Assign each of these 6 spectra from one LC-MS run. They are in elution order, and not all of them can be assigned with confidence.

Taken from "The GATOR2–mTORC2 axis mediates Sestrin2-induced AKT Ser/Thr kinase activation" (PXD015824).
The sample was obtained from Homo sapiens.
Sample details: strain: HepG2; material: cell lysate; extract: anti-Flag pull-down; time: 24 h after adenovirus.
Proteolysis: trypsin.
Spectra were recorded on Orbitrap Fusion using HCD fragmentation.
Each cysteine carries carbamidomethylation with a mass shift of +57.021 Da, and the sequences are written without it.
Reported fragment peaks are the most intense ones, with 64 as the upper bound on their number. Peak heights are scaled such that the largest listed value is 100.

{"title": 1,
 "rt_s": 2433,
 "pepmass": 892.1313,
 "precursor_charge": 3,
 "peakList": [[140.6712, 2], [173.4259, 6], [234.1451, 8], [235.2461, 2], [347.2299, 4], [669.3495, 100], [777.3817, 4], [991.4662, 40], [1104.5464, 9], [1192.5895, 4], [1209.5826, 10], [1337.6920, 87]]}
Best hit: unassigned
Precursor neutral mass: 2673.372 Da

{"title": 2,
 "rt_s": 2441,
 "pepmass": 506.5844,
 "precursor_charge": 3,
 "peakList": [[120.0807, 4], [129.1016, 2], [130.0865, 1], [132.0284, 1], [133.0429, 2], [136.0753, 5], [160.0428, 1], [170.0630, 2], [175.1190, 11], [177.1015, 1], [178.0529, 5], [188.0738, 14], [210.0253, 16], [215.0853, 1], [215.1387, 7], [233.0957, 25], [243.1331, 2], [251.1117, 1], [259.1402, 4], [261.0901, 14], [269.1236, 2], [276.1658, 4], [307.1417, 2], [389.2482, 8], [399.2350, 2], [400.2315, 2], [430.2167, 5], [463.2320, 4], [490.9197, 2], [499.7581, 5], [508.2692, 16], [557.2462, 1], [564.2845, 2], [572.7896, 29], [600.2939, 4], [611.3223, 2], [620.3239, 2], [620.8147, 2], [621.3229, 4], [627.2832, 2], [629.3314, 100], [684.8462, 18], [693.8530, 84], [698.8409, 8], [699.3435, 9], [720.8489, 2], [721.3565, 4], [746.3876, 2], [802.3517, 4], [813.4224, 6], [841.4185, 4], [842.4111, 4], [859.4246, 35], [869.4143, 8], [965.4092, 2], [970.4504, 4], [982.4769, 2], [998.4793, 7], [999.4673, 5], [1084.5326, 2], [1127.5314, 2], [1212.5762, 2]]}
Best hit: MELERP[Oxidation]GGNEITR
Certainty: 0.75
Also possible: none
Precursor neutral mass: 1516.731 Da
Labelled peaks: 175.1190 y1+, 215.1387 internal IT, 233.0957 a2+, 243.1331 internal EL, 259.1402 y2-NH3+, 261.0901 b2+, 276.1658 y2+, 389.2482 y3+, 399.2350 internal LER, 430.2167 y8++, 499.7581 y9-NH3++, 508.2692 y9++, 572.7896 y10++, 620.3239 y11-H2O++, 620.8147 y11-NH3++, 629.3314 y11++, 684.8462 y12-H2O++, 693.8530 y12++, 841.4185 y8-H2O+, 859.4246 y8+

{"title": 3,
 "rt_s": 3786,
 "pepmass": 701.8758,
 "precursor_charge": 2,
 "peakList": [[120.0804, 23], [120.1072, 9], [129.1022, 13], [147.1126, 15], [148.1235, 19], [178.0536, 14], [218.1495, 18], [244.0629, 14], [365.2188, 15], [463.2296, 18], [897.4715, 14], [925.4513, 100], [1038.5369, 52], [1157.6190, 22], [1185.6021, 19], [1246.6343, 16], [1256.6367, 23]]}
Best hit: RPPPNAYELFAK
Certainty: 0.85
Also possible: none
Source protein: Protein arginine N-methyltransferase 5 (PRMT5, O14744); Residues: 291-302; Taxon: Homo sapiens; Precursor neutral mass: 1401.737 Da
Labelled peaks: 120.0804 immonium F, 129.1022 y1-H2O+, 147.1126 y1+, 218.1495 y2+, 365.2188 y3+, 463.2296 b8++, 925.4513 b8+, 1038.5369 b9+, 1185.6021 b10+, 1246.6343 y11+, 1256.6367 b11+

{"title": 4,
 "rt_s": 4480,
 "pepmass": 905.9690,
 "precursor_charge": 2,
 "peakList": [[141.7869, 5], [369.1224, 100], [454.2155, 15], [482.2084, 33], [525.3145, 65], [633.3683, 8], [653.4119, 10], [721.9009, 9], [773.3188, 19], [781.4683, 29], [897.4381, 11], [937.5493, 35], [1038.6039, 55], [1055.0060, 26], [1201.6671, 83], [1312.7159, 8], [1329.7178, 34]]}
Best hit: CPQ[Ammonia-loss]LQYTGVQKPGPVR
Certainty: 0.75
Also possible: none
Precursor neutral mass: 1809.923 Da
Labelled peaks: 369.1224 b3+, 482.2084 b4+, 525.3145 y5+, 653.4119 y6+, 721.9009 y13++, 773.3188 b6+, 781.4683 y7+, 897.4381 p-NH3++, 937.5493 y9+, 1038.6039 y10+, 1201.6671 y11+, 1312.7159 y12-NH3+, 1329.7178 y12+

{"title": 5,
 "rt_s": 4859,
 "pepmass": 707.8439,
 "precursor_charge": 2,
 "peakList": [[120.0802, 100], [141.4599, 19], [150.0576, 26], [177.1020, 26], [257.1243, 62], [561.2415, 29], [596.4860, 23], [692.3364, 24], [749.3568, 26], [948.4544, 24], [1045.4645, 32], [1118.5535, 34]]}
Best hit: AANIPEHNTIGFM
Certainty: 0.90
Also possible: none
Source protein: F-box only protein 22 (FBXO22, Q8NEZ5); Residues: 311-323; Taxon: Homo sapiens; Precursor neutral mass: 1413.673 Da
Labelled peaks: 120.0802 immonium F, 150.0576 y1+, 257.1243 b3+, 692.3364 internal PEHNTI, 948.4544 b9+, 1045.4645 y9+, 1118.5535 b11+

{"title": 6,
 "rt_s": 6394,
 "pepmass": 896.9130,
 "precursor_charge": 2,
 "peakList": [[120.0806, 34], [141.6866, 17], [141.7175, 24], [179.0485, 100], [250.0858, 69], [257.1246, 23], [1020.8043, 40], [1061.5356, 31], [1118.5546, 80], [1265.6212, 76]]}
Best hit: AANIPEHNTIGFMFAC
Certainty: 0.90
Also possible: none
Source protein: F-box only protein 22 (FBXO22, Q8NEZ5); Residues: 311-326; Taxon: Homo sapiens; Precursor neutral mass: 1791.811 Da
Labelled peaks: 120.0806 immonium F, 179.0485 y1+, 250.0858 y2+, 257.1246 b3+, 1061.5356 b10+, 1118.5546 b11+, 1265.6212 b12+